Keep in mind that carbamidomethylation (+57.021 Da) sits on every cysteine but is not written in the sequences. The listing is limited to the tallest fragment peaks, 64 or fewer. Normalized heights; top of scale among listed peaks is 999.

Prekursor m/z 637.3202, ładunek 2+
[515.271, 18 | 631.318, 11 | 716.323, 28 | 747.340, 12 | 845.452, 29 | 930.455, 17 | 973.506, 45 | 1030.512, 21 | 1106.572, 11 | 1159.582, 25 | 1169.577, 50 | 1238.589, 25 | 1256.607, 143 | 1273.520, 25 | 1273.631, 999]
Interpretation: NWQK(+86.04)EAFHK
Assignment confidence: 40%
Alternative assignments: something unlisted (prob. 60%)
Neutral mass: 1272.626 Da
Marked peaks: 631.318 [y5]; 845.452 [y6]; 973.506 [y7]; 1159.582 [y8]; 1273.631 [parent]

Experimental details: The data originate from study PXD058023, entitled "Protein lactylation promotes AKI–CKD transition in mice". The sample was taken from Mus musculus. Sample details: material: kidney. The digestion used trypsin. Measured on timsTOF Pro. Note that fragments of known charge are reported as if singly charged.